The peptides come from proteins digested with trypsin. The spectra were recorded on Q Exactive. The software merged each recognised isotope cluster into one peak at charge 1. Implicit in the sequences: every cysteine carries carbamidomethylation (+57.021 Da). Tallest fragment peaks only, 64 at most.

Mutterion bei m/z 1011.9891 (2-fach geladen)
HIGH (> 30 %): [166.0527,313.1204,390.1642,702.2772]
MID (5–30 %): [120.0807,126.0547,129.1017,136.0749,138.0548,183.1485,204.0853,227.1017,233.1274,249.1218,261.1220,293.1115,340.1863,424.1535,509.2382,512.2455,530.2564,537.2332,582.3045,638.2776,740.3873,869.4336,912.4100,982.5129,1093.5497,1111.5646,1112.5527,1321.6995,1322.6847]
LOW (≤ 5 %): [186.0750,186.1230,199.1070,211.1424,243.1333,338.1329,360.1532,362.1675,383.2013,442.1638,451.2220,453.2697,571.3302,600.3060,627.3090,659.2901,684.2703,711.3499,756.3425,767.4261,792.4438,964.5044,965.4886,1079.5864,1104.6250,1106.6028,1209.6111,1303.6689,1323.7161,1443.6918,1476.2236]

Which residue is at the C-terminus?
Methionine, written M.

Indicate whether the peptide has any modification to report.
Yes; oxidation on M17.

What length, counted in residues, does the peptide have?
Residues: 17.

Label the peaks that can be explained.
y1 +M[Oxidation]: 166.0527
y2 +F: 313.1204
y3 +E: 442.1638
y5 +PY: 702.2772
y7 +PI: 912.4100
b5: 530.2564
b6 +P: 627.3090
b7 +E: 756.3425
b8 +L: 869.4336
b9 +L: 982.5129
b10 +E: 1111.5646
b12 +PI: 1321.6995
y2-CH4SO: 249.1218
y3-H2O: 424.1535
y5-CH4SO: 638.2776
y5-H2O: 684.2703
b4-H2O: 383.2013
b5-H2O: 512.2455
b9-H2O: 964.5044
b9-NH3: 965.4886
b10-H2O: 1093.5497
b12-H2O: 1303.6689
int(PI-CO): 183.1485
int(GK): 186.1230
int(EP-CO): 199.1070
int(PI): 211.1424
int(EP): 227.1017
int(PY-CO): 233.1274
int(EL): 243.1333
int(PY): 261.1220
int(YE): 293.1115
int(PEL): 340.1863
int(PYE): 390.1642
int(PELL): 453.2697
int(PYEF): 537.2332
immonium F: 120.0807
immonium Y: 136.0749

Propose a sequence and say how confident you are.
TNGKEPELLEPIPYEFM[Oxidation]
Certainty: 99%
Alternatives: none